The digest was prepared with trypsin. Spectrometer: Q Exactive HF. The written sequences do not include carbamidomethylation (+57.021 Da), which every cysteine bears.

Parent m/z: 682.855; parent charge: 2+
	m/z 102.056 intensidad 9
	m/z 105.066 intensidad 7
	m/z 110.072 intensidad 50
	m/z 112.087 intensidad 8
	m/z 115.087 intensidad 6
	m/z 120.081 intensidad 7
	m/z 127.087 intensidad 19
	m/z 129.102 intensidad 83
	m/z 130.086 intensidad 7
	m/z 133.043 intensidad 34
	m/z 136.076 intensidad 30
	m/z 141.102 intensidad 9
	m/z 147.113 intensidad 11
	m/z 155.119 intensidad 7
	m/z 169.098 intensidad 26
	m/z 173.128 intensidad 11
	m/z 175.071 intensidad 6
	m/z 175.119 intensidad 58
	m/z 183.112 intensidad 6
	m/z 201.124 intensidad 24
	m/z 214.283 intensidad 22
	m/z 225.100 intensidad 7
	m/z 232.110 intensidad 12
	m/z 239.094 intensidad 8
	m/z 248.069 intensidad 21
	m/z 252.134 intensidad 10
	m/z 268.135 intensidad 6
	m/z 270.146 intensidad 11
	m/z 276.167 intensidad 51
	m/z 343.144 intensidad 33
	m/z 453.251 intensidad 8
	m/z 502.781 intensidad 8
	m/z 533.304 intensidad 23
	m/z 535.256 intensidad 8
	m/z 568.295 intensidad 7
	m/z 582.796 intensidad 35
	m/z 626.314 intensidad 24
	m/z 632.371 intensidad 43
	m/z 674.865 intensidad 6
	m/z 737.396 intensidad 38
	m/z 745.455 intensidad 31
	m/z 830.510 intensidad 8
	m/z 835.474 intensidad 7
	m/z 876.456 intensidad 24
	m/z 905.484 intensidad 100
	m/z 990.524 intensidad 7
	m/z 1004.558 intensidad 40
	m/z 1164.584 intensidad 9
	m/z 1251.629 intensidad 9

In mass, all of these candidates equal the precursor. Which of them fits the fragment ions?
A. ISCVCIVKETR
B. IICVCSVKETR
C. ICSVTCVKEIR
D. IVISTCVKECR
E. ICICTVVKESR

Candidate A. The counts of b and y ions that match are 14 for A, 6 for B, 7 for C, 3 for D and 3 for E.

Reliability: confident
Fragment ions:
imm. E 102.056
imm. R-17 112.087
imm. C(cam) 133.043
a2 173.128
y1 175.119
b2-18 183.112
b2 201.124
internal-SC 248.069
y2 276.167
b3-18 343.144
y7^2 453.251
y8^2 502.781
y4 533.304
y9^2 582.796
y10^2 626.314
y5 632.371
y6 745.455
y7 905.484
y8 1004.558
y9 1164.584
y10 1251.629